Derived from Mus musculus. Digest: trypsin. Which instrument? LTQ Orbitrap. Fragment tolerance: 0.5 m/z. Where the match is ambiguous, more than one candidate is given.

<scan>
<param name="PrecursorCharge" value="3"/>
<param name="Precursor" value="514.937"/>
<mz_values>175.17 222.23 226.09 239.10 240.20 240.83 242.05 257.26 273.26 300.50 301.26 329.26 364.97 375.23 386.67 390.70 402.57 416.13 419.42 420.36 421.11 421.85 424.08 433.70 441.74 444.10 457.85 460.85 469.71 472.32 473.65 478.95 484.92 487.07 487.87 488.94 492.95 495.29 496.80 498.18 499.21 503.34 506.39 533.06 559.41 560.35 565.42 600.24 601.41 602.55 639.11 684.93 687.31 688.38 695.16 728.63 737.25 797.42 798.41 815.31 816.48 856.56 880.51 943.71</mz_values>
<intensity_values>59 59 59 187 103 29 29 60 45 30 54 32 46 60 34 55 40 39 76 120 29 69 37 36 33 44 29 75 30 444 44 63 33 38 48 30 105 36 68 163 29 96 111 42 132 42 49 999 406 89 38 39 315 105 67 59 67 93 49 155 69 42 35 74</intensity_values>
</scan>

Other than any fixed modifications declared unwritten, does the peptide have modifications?
No modifications to list.

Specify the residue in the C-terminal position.
Arginine, written R.

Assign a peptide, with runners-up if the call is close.
GSREEKQKPQAER
Match confidence: almost certain, 99%

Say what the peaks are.
| m/z | ion |
|---|---|
| 175.17 | y1 |
| 375.23 | y3 |
| 503.34 | y4 |
| 600.24 | y5 |
| 364.97 | y6++ |
| 856.56 | y7 |
| 492.95 | y8++ |
| 301.26 | b3 |
| 559.41 | b5 |
| 687.31 | b6 |
| 815.31 | b7 |
| 472.32 | b8++ |
| 684.93 | b12++ |
| 797.42 | b7-H2O |
| 273.26 | a3 |
| 560.35 | b5 isotope |
| 601.41 | y5 isotope |
| 688.38 | b6 isotope |
| 816.48 | b7 isotope |

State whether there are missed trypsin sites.
Cleavage was missed after R3 and K6, for a total of 2.

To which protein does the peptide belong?
Elongation factor 1-gamma (Eef1g, Q9D8N0), residues 236 to 248.

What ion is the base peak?
m/z 600.24 = y5; the last 5 residues (PQAER), charge 1+.

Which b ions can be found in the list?
b3, b5, b6, b7, b8 and b12.